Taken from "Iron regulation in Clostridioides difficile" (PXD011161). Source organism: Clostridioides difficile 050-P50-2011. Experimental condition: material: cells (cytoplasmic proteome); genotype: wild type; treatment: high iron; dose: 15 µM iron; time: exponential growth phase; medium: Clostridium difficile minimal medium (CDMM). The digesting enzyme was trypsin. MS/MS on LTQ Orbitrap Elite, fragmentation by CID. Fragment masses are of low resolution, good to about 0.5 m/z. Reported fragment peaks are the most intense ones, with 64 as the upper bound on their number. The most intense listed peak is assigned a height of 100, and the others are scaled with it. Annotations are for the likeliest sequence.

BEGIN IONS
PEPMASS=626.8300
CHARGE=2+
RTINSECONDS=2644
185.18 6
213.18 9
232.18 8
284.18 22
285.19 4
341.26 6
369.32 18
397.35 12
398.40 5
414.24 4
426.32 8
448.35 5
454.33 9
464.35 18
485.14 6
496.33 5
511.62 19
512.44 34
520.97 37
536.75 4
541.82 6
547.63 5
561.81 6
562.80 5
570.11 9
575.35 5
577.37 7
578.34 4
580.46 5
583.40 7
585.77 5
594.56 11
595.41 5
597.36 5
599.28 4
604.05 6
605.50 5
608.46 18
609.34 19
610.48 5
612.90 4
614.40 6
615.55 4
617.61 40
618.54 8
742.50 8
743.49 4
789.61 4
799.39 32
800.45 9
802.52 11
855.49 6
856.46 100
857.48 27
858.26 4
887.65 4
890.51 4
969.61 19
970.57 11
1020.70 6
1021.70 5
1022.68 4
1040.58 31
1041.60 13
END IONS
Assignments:
464.35	y4
742.50	y6
799.39	y7
856.46	y8
969.61	y9
1040.58	y10
520.97	y10^2
213.18	b2
284.18	b3
397.35	b4
454.33	b5
789.61	b8
608.46	b7-H2O
185.18	a2
369.32	a4
426.32	a5
609.34	y5-H2O or b7-NH3
617.61	prec-H2O^2
743.49	y6 isotope
800.45	y7 isotope
857.48	y8 isotope
970.57	y9 isotope
1041.60	y10 isotope
Top candidate: LVAIGGN(deam)YSTTR
Certainty: very high, 98%
Runners-up: none close
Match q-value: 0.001
Stretches of unproven order: L1-V2, N7-Y8, S9-R12